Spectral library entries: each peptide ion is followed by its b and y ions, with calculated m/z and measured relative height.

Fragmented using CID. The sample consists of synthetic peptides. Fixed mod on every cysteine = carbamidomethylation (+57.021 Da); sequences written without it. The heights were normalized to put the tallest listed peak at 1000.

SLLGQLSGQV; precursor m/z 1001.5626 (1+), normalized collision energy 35
peak 303.166 / 5 = y3
peak 314.207 / 11 = b3
peak 371.229 / 8 = b4
peak 390.198 / 19 = y4
peak 499.287 / 105 = b5
peak 503.282 / 157 = y5
peak 612.372 / 307 = b6
peak 631.341 / 50 = y6
peak 688.362 / 248 = y7
peak 699.404 / 223 = b7
peak 756.425 / 132 = b8
peak 801.446 / 385 = y8
peak 884.484 / 1000 = b9
peak 914.531 / 6 = y9

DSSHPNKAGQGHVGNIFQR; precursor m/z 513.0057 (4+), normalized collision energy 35
peak 152.092 / 3 = y2++
peak 175.119 / 60 = y1
peak 203.066 / 36 = b2
peak 214.082 / 34 = b4++
peak 225.627 / 83 = y3++
peak 256.121 / 9 = b7+++
peak 282.169 / 25 = y4++
peak 290.098 / 26 = b3
peak 298.807 / 14 = b9+++
peak 303.178 / 82 = y2
peak 319.630 / 23 = b6++
peak 324.179 / 19 = y8+++
peak 339.190 / 64 = y5++
peak 341.493 / 31 = b10+++
peak 343.186 / 40 = y9+++
peak 367.701 / 47 = y6++
peak 404.879 / 71 = y11+++
peak 406.187 / 125 = b12+++
peak 417.235 / 138 = y7++
peak 419.196 / 102 = b8++
peak 427.157 / 165 = b4
peak 428.558 / 100 = y12+++
peak 439.209 / 155 = b13+++
peak 450.246 / 550 = y3
peak 458.217 / 297 = b14+++
peak 471.257 / 111 = y13+++
peak 496.231 / 445 = b15+++
peak 533.926 / 158 = b16+++
peak 540.247 / 45 = b11++
peak 541.622 / 1000 = y15+++
peak 563.330 / 171 = y4
peak 578.305 / 142 = y10++
peak 582.948 / 80 = b17+++
peak 587.308 / 208 = y16+++
peak 606.815 / 431 = y11++
peak 608.776 / 657 = b12++
peak 616.319 / 345 = y17+++
peak 625.635 / 97 = b18+++
peak 638.253 / 101 = b6
peak 642.334 / 254 = y12++
peak 645.330 / 95 = y18+++
peak 658.311 / 158 = b13++
peak 677.373 / 231 = y5
peak 686.821 / 162 = b14++
peak 706.381 / 61 = y13++
peak 734.394 / 286 = y6
peak 743.843 / 276 = b15++
peak 763.403 / 28 = y14++
peak 766.348 / 108 = b7
peak 833.463 / 42 = y7
peak 837.385 / 13 = b8
peak 873.919 / 13 = b17++
peak 880.459 / 42 = y16++
peak 894.406 / 8 = b9
peak 967.491 / 2 = y18++
peak 1027.543 / 5 = y9
peak 1079.486 / 11 = b11

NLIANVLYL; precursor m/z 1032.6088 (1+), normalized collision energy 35
peak 295.165 / 4 = y2
peak 341.218 / 32 = b3
peak 408.249 / 12 = y3
peak 412.255 / 28 = b4
peak 507.318 / 4 = y4
peak 526.298 / 29 = b5
peak 621.361 / 35 = y5
peak 625.367 / 533 = b6
peak 692.398 / 67 = y6
peak 738.451 / 382 = b7
peak 805.482 / 63 = y7
peak 901.514 / 1000 = b8
peak 918.566 / 10 = y8

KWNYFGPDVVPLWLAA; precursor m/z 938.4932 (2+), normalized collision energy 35
peak 274.176 / 6 = y3
peak 315.182 / 7 = b2
peak 429.224 / 10 = b3
peak 460.255 / 33 = y4
peak 554.267 / 4 = b9++
peak 573.340 / 3 = y5
peak 592.288 / 44 = b4
peak 603.801 / 6 = b10++
peak 652.327 / 28 = b11++
peak 670.392 / 484 = y6
peak 708.869 / 17 = b12++
peak 739.356 / 149 = b5
peak 769.461 / 129 = y7
peak 796.378 / 65 = b6
peak 801.909 / 245 = b13++
peak 858.451 / 671 = b14++
peak 868.529 / 12 = y8
peak 893.969 / 848 = b15++
peak 983.556 / 4 = y9
peak 1008.457 / 22 = b8
peak 1080.609 / 58 = y10
peak 1107.526 / 188 = b9
peak 1137.630 / 154 = y11
peak 1206.594 / 1000 = b10
peak 1284.699 / 65 = y12
peak 1303.647 / 7 = b11
peak 1416.731 / 102 = b12
peak 1447.762 / 14 = y13
peak 1561.805 / 7 = y14
peak 1602.810 / 79 = b13
peak 1715.894 / 4 = b14
peak 1747.884 / 1 = y15

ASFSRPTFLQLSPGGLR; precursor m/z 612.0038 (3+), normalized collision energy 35
peak 173.116 / 1 = y3++
peak 175.119 / 4 = y1
peak 250.153 / 120 = y5++
peak 275.143 / 1 = b5++
peak 288.203 / 18 = y2
peak 293.669 / 43 = y6++
peak 306.145 / 2 = b3
peak 345.224 / 15 = y3
peak 350.211 / 29 = y7++
peak 374.193 / 4 = b7++
peak 393.177 / 9 = b4
peak 402.246 / 73 = y4
peak 414.240 / 82 = y8++
peak 447.727 / 35 = b8++
peak 470.782 / 72 = y9++
peak 499.299 / 936 = y5
peak 504.269 / 229 = b9++
peak 544.317 / 7 = y10++
peak 549.278 / 60 = b5
peak 568.298 / 1000 = b10++
peak 586.331 / 833 = y6
peak 594.840 / 42 = y11++
peak 624.840 / 837 = b11++
peak 643.367 / 61 = y12++
peak 646.331 / 22 = b6
peak 668.356 / 964 = b12++
peak 699.415 / 451 = y7
peak 716.883 / 21 = b13++
peak 721.417 / 32 = y13++
peak 745.394 / 21 = b14++
peak 747.378 / 17 = b7
peak 764.933 / 54 = y14++
peak 773.904 / 4 = b15++
peak 827.473 / 165 = y8
peak 830.446 / 52 = b16++
peak 838.468 / 198 = y15++
peak 894.447 / 75 = b8
peak 940.557 / 15 = y9
peak 1007.531 / 92 = b9
peak 1087.626 / 1 = y10
peak 1135.589 / 40 = b10
peak 1188.674 / 1 = y11
peak 1248.674 / 16 = b11
peak 1285.726 / 1 = y12
peak 1335.706 / 21 = b12

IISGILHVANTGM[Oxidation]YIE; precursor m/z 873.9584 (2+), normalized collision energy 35
peak 261.145 / 11 = y2
peak 314.207 / 11 = b3
peak 371.229 / 19 = b4
peak 424.208 / 59 = y3
peak 452.784 / 1 = b9++
peak 484.313 / 38 = b5
peak 560.330 / 3 = b11++
peak 571.243 / 19 = y4
peak 575.763 / 4 = y10++
peak 588.840 / 10 = b12++
peak 597.397 / 33 = b6
peak 628.265 / 55 = y5
peak 632.306 / 3 = y11++
peak 662.358 / 153 = b13++
peak 688.848 / 9 = y12++
peak 717.358 / 24 = y13++
peak 729.312 / 110 = y6
peak 743.890 / 882 = b14++
peak 760.874 / 90 = y14++
peak 800.432 / 1000 = b15++
peak 817.416 / 25 = y15++
peak 833.524 / 151 = b8
peak 843.355 / 269 = y7
peak 904.561 / 326 = b9
peak 914.392 / 61 = y8
peak 1013.461 / 36 = y9
peak 1018.604 / 208 = b10
peak 1119.652 / 228 = b11
peak 1150.520 / 82 = y10
peak 1176.674 / 42 = b12
peak 1263.604 / 88 = y11
peak 1323.709 / 195 = b13
peak 1376.688 / 6 = y12
peak 1433.709 / 21 = y13
peak 1486.772 / 133 = b14
peak 1520.741 / 40 = y14
peak 1599.856 / 2 = b15
peak 1633.825 / 1 = y15

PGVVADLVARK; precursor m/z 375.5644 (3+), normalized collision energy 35
peak 147.113 / 45 = y1
peak 152.111 / 1 = y2++
peak 155.081 / 79 = b2
peak 187.629 / 29 = y3++
peak 237.163 / 158 = y4++
peak 254.150 / 72 = b3
peak 293.705 / 958 = y5++
peak 303.214 / 49 = y2
peak 351.219 / 56 = y6++
peak 353.218 / 147 = b4
peak 374.251 / 4 = y3
peak 386.737 / 58 = y7++
peak 424.255 / 57 = b5
peak 436.272 / 225 = y8++
peak 473.319 / 413 = y4
peak 485.806 / 295 = y9++
peak 489.790 / 58 = b10++
peak 514.317 / 1000 = y10++
peak 539.282 / 606 = b6
peak 586.404 / 58 = y5
peak 652.366 / 163 = b7
peak 701.430 / 24 = y6
peak 751.435 / 7 = b8
peak 772.468 / 23 = y7
peak 822.472 / 1 = b9
peak 871.536 / 6 = y8

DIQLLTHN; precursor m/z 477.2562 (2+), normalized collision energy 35
peak 229.118 / 387 = b2
peak 242.629 / 70 = y4++
peak 270.120 / 404 = y2
peak 299.171 / 7 = y5++
peak 357.177 / 821 = b3
peak 363.201 / 979 = y6++
peak 371.167 / 999 = y3
peak 411.229 / 159 = b7++
peak 419.743 / 91 = y7++
peak 470.261 / 405 = b4
peak 484.251 / 500 = y4
peak 583.345 / 817 = b5
peak 597.336 / 890 = y5
peak 684.393 / 421 = b6
peak 725.394 / 1000 = y6
peak 821.452 / 709 = b7
peak 838.478 / 3 = y7

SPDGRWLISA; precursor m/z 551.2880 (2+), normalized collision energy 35
peak 177.087 / 275 = y2
peak 185.092 / 16 = b2
peak 257.124 / 2 = b5++
peak 290.171 / 139 = y3
peak 300.119 / 83 = b3
peak 350.164 / 16 = b6++
peak 357.140 / 5 = b4
peak 373.221 / 3 = y6++
peak 403.255 / 28 = y4
peak 406.706 / 150 = b7++
peak 459.246 / 18 = y8++
peak 463.248 / 632 = b8++
peak 506.764 / 908 = b9++
peak 507.772 / 530 = y9++
peak 589.334 / 18 = y5
peak 699.321 / 82 = b6
peak 745.436 / 7 = y6
peak 802.457 / 53 = y7
peak 812.405 / 405 = b7
peak 917.484 / 78 = y8
peak 925.489 / 1000 = b8
peak 1012.521 / 19 = b9
peak 1014.537 / 5 = y9

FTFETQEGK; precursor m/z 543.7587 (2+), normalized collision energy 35
peak 204.134 / 37 = y2
peak 231.121 / 42 = y4++
peak 249.123 / 310 = b2
peak 281.645 / 1 = y5++
peak 333.177 / 71 = y3
peak 346.167 / 1 = y6++
peak 396.192 / 15 = b3
peak 419.701 / 203 = y7++
peak 461.235 / 67 = y4
peak 470.225 / 36 = y8++
peak 525.234 / 102 = b4
peak 562.283 / 206 = y5
peak 626.282 / 22 = b5
peak 691.326 / 228 = y6
peak 754.341 / 24 = b6
peak 838.394 / 1000 = y7
peak 883.383 / 45 = b7
peak 939.442 / 73 = y8
peak 940.405 / 34 = b8

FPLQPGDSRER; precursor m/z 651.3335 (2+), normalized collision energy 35
peak 245.128 / 69 = b2
peak 304.162 / 41 = y2
peak 358.213 / 75 = b3
peak 360.175 / 14 = y6++
peak 408.702 / 158 = y7++
peak 460.263 / 26 = y3
peak 472.731 / 262 = y8++
peak 486.271 / 495 = b4
peak 499.756 / 20 = b9++
peak 529.273 / 448 = y9++
peak 547.295 / 1000 = y4
peak 564.278 / 22 = b10++
peak 577.799 / 340 = y10++
peak 583.324 / 29 = b5
peak 640.345 / 21 = b6
peak 662.322 / 14 = y5
peak 719.343 / 22 = y6
peak 755.372 / 723 = b7
peak 816.396 / 496 = y7
peak 842.404 / 10 = b8
peak 944.454 / 123 = y8
peak 998.505 / 43 = b9
peak 1057.538 / 43 = y9
peak 1127.548 / 314 = b10
peak 1154.591 / 21 = y10

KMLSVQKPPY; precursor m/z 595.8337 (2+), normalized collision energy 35
peak 182.081 / 3 = y1
peak 260.143 / 43 = b2
peak 279.134 / 255 = y2
peak 280.167 / 47 = b5++
peak 344.197 / 1 = b6++
peak 366.208 / 3 = y6++
peak 373.227 / 69 = b3
peak 376.187 / 1000 = y3
peak 408.244 / 6 = b7++
peak 409.724 / 3 = y7++
peak 456.770 / 56 = b8++
peak 460.259 / 54 = b4
peak 466.266 / 17 = y8++
peak 504.282 / 156 = y4
peak 505.297 / 116 = b9++
peak 531.786 / 25 = y9++
peak 559.327 / 208 = b5
peak 632.340 / 109 = y5
peak 687.386 / 204 = b6
peak 731.409 / 99 = y6
peak 815.481 / 816 = b7
peak 818.441 / 264 = y7
peak 912.534 / 137 = b8
peak 931.525 / 302 = y8
peak 1009.586 / 2 = b9
peak 1062.565 / 257 = y9

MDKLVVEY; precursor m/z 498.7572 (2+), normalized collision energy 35
peak 182.081 / 405 = y1
peak 247.075 / 158 = b2
peak 294.165 / 58 = b5++
peak 311.124 / 186 = y2
peak 343.699 / 14 = b6++
peak 375.170 / 50 = b3
peak 408.220 / 253 = b7++
peak 410.192 / 366 = y3
peak 433.237 / 3 = y7++
peak 488.254 / 58 = b4
peak 509.261 / 31 = y4
peak 587.322 / 582 = b5
peak 622.345 / 57 = y5
peak 686.391 / 710 = b6
peak 750.440 / 170 = y6
peak 815.433 / 1000 = b7
peak 865.467 / 226 = y7